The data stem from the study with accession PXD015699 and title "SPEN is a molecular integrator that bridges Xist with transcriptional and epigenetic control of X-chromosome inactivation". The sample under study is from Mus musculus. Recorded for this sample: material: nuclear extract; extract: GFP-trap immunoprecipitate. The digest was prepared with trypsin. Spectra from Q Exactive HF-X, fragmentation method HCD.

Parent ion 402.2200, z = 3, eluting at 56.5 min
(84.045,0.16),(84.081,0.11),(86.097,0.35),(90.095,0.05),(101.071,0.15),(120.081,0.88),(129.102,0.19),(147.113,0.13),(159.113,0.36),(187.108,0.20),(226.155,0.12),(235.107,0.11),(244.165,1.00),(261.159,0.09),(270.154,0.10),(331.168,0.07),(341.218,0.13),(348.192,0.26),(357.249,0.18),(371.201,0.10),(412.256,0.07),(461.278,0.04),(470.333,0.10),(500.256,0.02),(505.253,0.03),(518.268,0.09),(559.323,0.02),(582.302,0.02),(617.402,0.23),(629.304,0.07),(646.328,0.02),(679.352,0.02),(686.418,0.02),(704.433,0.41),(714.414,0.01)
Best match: LVQAFQFTDK(+8), probability 0.95
Modifications: a heavy SILAC label on K10
Elemental formula: C50[13C]6H85N11[15N]2O16
Monoisotopic mass: 1203.6379 Da
Precursor error: +0.2 ppm
Intensity explained: 36%
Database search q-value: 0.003
Protein match: Peroxiredoxin-1 (Prdx1, P35700)
Taxon: Mus musculus
Order not fixed by the main ion series: L1-Q3, D9-K10
Labelled peaks: y2 +DK(+8) = 270.15, y3 +T = 371.20, y4 +F = 518.27, y5 +Q = 646.33, b3 +LVQ = 341.22, b4 +A = 412.26, b5 +F = 559.32, y4-H2O = 500.26, y5-NH3 = 629.30, Q-NH3 immonium = 84.05, L/I immonium = 86.10, Q immonium = 101.07, F immonium = 120.08